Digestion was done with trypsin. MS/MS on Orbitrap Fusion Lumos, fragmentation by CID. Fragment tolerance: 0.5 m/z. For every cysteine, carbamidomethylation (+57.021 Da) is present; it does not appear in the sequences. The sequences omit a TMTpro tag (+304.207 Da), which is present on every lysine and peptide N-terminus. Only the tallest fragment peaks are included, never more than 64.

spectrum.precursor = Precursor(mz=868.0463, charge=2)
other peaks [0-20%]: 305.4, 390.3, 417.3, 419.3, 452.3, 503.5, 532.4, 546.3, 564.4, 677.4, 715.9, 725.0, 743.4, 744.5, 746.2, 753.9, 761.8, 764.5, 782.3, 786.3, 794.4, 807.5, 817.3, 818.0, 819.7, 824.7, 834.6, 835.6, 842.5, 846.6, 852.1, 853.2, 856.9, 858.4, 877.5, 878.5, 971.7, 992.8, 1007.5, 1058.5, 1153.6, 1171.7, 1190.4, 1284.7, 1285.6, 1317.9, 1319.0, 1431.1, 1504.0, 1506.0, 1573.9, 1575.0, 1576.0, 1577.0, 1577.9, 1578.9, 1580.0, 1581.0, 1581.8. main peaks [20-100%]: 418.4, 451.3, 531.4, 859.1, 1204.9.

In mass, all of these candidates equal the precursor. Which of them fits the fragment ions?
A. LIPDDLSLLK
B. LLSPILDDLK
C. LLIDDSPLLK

A fits best. Ion types: b and y; matched: 16 for A, 10 for B and 11 for C.

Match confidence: 99%
Labelled peaks:
| m/z | ion |
|---|---|
| 390.3 | a1 |
| 418.4 | b1 |
| 419.3 | b1 iso1 |
| 451.3 | y1 |
| 452.3 | y1 iso1 |
| 503.5 | a2 |
| 531.4 | b2 |
| 532.4 | b2 iso1 |
| 564.4 | y2 |
| 677.4 | y3 |
| 743.4 | b4 |
| 744.5 | b4 iso1 |
| 764.5 | y4 |
| 858.4 | b5 |
| 859.1 | parent-H2O(2+) |
| 877.5 | y5 |
| 878.5 | y5 iso1 |
| 971.7 | b6 |
| 992.8 | y6 |
| 1058.5 | b7 |
| 1153.6 | b8-H2O |
| 1171.7 | b8 |
| 1204.9 | y8 |
| 1284.7 | b9 |
| 1285.6 | b9 iso1 |
| 1317.9 | y9 |
| 1319.0 | y9 iso1 |